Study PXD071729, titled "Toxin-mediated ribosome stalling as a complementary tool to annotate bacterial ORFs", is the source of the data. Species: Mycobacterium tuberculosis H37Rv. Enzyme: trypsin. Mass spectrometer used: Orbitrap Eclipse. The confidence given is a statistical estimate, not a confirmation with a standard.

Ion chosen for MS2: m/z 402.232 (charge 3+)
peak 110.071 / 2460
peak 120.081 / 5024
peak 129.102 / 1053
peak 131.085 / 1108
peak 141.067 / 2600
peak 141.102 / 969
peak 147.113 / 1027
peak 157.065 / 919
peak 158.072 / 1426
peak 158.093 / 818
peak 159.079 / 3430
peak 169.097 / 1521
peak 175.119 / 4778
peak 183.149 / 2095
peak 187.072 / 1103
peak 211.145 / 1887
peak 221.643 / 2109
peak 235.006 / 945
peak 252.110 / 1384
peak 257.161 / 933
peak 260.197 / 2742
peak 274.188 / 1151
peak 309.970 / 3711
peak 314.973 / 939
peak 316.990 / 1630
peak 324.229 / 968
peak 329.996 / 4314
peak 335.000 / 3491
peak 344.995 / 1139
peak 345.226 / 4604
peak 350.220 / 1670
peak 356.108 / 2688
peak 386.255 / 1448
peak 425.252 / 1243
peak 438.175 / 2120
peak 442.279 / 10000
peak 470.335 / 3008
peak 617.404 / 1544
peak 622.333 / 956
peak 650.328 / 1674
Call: LVHNGELPAVR
Assignment confidence: near certain, 99%
PTMs: none
Theoretical neutral mass: 1203.6724 Da
Share of listed intensity explained: 39%
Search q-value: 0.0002
Protein: Putative DNA-binding protein Rv0500A (Rv0500A, P9WKT7)
Residues: 44-54
Organism: Mycobacterium tuberculosis
Measured neutral mass: 1203.674 Da
Ions assigned:
peak 110.071 / 2460 [H immonium]
peak 120.081 / 5024 [none]
peak 129.102 / 1053 [none]
peak 131.085 / 1108 [none]
peak 141.067 / 2600 [none]
peak 141.102 / 969 [none]
peak 147.113 / 1027 [none]
peak 157.065 / 919 [none]
peak 158.072 / 1426 [none]
peak 158.093 / 818 [y1-NH3]
peak 159.079 / 3430 [none]
peak 169.097 / 1521 [none]
peak 175.119 / 4778 [y1]
peak 183.149 / 2095 [none]
peak 187.072 / 1103 [none]
peak 211.145 / 1887 [none]
peak 221.643 / 2109 [y4²⁺]
peak 235.006 / 945 [none]
peak 252.110 / 1384 [none]
peak 257.161 / 933 [y2-NH3]
peak 260.197 / 2742 [none]
peak 274.188 / 1151 [y2]
peak 309.970 / 3711 [none]
peak 314.973 / 939 [none]
peak 316.990 / 1630 [none]
peak 324.229 / 968 [none]
peak 329.996 / 4314 [none]
peak 335.000 / 3491 [none]
peak 344.995 / 1139 [none]
peak 345.226 / 4604 [y3]
peak 350.220 / 1670 [b3]
peak 356.108 / 2688 [none]
peak 386.255 / 1448 [none]
peak 425.252 / 1243 [y4-NH3]
peak 438.175 / 2120 [int(HNGE)]
peak 442.279 / 10000 [y4]
peak 470.335 / 3008 [none]
peak 617.404 / 1544 [none]
peak 622.333 / 956 [a6]
peak 650.328 / 1674 [b6]